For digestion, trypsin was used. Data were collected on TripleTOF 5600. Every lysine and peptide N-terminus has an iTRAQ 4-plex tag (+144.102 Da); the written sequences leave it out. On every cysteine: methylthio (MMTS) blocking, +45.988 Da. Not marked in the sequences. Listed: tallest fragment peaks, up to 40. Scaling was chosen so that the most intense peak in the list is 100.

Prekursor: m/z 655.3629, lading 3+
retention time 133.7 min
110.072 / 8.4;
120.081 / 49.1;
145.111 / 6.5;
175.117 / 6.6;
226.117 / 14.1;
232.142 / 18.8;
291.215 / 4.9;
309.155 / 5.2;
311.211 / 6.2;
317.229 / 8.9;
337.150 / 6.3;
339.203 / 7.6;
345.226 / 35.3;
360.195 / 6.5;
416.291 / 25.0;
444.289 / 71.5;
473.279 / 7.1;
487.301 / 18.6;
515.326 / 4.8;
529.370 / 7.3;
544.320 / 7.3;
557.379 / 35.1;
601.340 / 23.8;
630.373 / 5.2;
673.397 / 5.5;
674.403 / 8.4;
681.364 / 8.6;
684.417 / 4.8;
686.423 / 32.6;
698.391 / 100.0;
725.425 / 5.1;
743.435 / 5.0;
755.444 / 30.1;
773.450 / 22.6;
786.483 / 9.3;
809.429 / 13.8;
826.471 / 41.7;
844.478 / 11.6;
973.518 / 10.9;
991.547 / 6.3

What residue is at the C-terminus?
Arginine, symbol R.

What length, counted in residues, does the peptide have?
Number of residues: 17.

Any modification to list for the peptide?
Nope.

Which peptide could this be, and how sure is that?
1) SIVLESAFFQPGAIQGR - 99%

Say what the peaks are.
120.081: imm. F | 145.111: cleaved tag | 175.117: y(1) | 226.117: int QP | 232.142: b(1) | 317.229: a(2) | 339.203: int PGAI | 345.226: b(2) | 360.195: y(3) | 416.291: a(3) | 444.289: b(3) | 473.279: y(4) | 544.320: y(5) | 557.379: b(4) | 601.340: y(6) | 681.364: y(7)-NH3 | 686.423: b(5) | 698.391: y(7) | 755.444: b(6)-H2O | 773.450: b(6) | 809.429: y(8)-NH3 | 826.471: b(7)-H2O | 844.478: b(7) | 973.518: y(9) | 991.547: b(8)

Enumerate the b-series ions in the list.
b1, b2, b3, b4, b5, b6, b7 and b8.